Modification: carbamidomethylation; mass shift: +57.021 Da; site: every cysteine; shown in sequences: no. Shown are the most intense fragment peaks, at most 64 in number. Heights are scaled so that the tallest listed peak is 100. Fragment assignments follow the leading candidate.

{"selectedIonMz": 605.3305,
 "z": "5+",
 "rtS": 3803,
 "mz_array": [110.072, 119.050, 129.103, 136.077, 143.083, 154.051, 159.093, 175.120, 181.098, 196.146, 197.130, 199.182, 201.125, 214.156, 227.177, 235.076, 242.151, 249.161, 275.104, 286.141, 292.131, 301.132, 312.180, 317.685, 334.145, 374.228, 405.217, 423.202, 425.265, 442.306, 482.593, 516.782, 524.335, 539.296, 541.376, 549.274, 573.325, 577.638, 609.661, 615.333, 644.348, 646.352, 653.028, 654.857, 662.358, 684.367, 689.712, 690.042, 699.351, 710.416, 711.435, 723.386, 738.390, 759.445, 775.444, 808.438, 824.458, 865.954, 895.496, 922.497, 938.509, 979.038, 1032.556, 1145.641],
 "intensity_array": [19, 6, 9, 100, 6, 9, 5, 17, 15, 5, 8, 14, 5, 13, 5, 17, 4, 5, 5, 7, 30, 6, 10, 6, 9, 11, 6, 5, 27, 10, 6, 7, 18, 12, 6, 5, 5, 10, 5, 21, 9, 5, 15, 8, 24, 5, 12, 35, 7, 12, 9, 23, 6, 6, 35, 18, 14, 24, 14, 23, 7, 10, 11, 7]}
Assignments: 175.12 -> y1, 312.18 -> y2, 425.27 -> y3, 524.34 -> y4, 710.42 -> y5, 824.46 -> y6, 895.50 -> y7, 1032.56 -> y8, 516.78 -> y8^2+, 1145.64 -> y9, 573.33 -> y9^2+, 654.86 -> y10^2+, 723.39 -> y11^2+, 482.59 -> y11^3+, 808.44 -> y13^2+, 539.30 -> y13^3+, 865.95 -> y14^2+, 577.64 -> y14^3+, 922.50 -> y15^2+, 615.33 -> y15^3+, 979.04 -> y16^2+, 653.03 -> y16^3+, 235.08 -> b2, 334.15 -> b3, 549.27 -> b5, 662.36 -> b6, 775.44 -> b7, 938.51 -> b8, 644.35 -> b6-18, 199.18 -> int LL-28, 201.13 -> int SL, 214.16 -> int QI-28, 227.18 -> int LL, 242.15 -> int QI, 286.14 -> int LDG, 292.13 -> int YQ, 301.13 -> int HY, 405.22 -> int LYQ, 423.20 -> int DGIH, 442.31 -> int KSLL, 110.07 -> immonium H, 136.08 -> immonium Y, 159.09 -> immonium W
Candidate peptides:
* SM(ox)VKSLLYQILDGIHYLHANWVLHR 0.99
Matched intensity: 78%
Backbone bonds with an ion: 21 of 24
From protein: Cyclin-dependent kinase 19 (CDK19, Q9BWU1)
Organism: Homo sapiens
Neutral mass: 3021.616 Da
Order not shown by the fragments: S1-M2, K4-S5, G13-I14

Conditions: The sample originates from Homo sapiens. Digestion protease: trypsin. The experiment used HCD for fragmentation.